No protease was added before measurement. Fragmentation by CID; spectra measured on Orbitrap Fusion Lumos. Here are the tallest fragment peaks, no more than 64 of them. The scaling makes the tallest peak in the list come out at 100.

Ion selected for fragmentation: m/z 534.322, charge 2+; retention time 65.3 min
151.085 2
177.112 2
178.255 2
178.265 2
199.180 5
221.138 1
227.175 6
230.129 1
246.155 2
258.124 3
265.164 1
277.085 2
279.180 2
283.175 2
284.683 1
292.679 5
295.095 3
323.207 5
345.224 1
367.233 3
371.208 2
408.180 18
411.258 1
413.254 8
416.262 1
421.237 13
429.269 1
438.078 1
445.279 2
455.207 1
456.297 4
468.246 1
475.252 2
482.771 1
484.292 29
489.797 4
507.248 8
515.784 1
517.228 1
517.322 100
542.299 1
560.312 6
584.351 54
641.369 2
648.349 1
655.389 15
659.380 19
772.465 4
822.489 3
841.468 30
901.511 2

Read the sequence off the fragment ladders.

Neutral mass 1066.629 Da (precursor m/z 534.322, 2+).

y series, C-terminal residue first, counted from water plus a proton (19.018):
y2 246.155: +227.137 = a gap, perhaps A + R, or L/I + N, or Q + V
y3 345.224: +99.069 = V
y4 416.262: +71.038 = A
y6 584.351: +168.089 = a gap, perhaps A + P
y7 655.389: +71.038 = A
y8 841.468: +186.079 = W
Spacing between the final y ion and MH+: 226.17 = a gap consistent with L/I + L/I

From the N-terminus, the b series, with one proton (1.007) as its origin:
b2 227.175: +226.168 = a gap consistent with L/I + L/I
b3 413.254: +186.079 = W
b4 484.292: +71.038 = A
b(n) 822.489: +338.197 = an unread stretch
Mass difference, last b ion to MH+ minus H2O: 227.14 = a gap, perhaps A + R, or L/I + N, or Q + V

From these steps alone: <226.168>WA<168.089>AV<227.137>.

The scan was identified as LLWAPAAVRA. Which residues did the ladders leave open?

Gap 226.168 -> LL (226.168)
Gap 168.089 -> PA (168.090)
Gap 227.137 -> RA (227.138)
Its calculated mass is 1066.629 Da, and the precursor gives 1066.629.

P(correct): 99%
Peak labels:
y6 584.351
y8 841.468
b4 484.292
y7 655.389
y8^2+ 421.237
b3 413.254
b2 227.175
a2 199.180
y6^2+ 292.679
a4 456.297
b9^2+ 489.797
b8 822.489
int WA 258.124
y2 246.155
int LWA 371.208
y3 345.224
int WA-CO 230.129
y4 416.262